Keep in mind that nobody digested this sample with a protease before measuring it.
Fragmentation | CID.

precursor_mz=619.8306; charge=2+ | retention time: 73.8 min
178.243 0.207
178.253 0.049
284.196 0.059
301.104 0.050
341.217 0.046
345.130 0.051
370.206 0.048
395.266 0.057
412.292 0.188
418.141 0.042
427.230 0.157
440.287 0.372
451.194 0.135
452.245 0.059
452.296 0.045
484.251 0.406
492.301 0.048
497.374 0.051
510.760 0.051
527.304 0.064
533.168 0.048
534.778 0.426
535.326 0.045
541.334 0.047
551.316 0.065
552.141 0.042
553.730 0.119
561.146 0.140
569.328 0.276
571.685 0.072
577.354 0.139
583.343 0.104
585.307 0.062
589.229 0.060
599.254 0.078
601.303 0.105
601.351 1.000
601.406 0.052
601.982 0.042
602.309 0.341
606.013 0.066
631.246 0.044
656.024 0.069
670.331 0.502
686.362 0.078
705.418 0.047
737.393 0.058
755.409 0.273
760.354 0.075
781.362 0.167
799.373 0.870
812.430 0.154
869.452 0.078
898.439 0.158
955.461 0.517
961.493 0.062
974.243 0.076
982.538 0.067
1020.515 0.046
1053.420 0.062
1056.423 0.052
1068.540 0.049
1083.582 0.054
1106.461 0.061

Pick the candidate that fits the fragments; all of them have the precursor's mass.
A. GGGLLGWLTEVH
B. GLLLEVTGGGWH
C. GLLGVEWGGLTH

Answer: C

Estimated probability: 99%
Assigned peaks: 799.373 y7; 955.461 y9; 670.331 y6; 534.778 y10²⁺; 484.251 y5; 440.287 b5; 569.328 b6; 755.409 b7; 412.292 a5; 781.362 y7-H2O; 898.439 y8; 427.230 y4; 812.430 b8; 869.452 b9; 982.538 b10; 551.316 b6-H2O; 284.196 b3; 737.393 b7-H2O; 1083.582 b11; 1068.540 y10; 370.206 y3; 541.334 a6; 341.217 b4